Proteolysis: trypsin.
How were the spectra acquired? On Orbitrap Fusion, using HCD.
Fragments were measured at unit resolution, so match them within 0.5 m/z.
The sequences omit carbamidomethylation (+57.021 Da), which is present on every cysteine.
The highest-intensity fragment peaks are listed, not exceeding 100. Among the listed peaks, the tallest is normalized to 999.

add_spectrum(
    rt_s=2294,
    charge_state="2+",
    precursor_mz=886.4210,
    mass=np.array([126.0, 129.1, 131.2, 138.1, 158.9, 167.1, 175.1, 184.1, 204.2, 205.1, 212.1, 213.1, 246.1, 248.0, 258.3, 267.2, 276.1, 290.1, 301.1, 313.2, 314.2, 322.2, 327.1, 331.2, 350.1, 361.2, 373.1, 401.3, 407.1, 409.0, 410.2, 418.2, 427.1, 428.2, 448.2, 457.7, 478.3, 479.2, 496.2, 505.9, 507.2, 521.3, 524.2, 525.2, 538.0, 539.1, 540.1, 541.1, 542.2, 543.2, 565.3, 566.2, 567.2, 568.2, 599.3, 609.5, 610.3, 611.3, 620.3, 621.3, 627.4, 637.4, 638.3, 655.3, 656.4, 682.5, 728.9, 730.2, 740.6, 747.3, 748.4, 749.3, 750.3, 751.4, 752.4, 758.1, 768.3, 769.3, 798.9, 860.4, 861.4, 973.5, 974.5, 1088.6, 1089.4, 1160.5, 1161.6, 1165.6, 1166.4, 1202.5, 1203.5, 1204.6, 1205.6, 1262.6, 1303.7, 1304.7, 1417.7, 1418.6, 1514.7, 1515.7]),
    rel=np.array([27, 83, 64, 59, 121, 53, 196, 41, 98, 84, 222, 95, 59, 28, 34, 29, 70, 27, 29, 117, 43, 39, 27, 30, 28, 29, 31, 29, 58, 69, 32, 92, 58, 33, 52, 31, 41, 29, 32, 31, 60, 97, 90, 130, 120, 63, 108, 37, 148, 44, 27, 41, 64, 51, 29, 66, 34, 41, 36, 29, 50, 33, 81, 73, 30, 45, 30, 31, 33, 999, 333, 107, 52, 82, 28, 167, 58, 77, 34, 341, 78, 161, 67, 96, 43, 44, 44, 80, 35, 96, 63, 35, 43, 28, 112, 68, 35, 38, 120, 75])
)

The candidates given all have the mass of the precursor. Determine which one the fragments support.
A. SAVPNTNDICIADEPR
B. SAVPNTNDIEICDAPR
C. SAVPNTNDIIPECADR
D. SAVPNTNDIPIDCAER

C, which is SAVPNTNDIIPECADR.

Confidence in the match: near certain, 99%
Peak assignments: 747.3 y6, 860.4 y7, 748.4 y6 13C, 175.1 y1, 758.1 y13^2, 973.5 y8, 542.2 a6, 158.9 b2, 1514.7 y13, 1303.7 y11, 521.3 y4, 1202.5 y10, 1088.6 y9, 861.4 y7 13C, 1515.7 y13 13C, 1304.7 y11 13C, 974.5 y8 13C, 131.2 a2, 1203.5 y10 13C, 1089.4 y9 13C, 1418.6 y12 13C, 1417.7 y12, 730.2 y6-17, 361.2 y3, 290.1 y2, 327.1 a4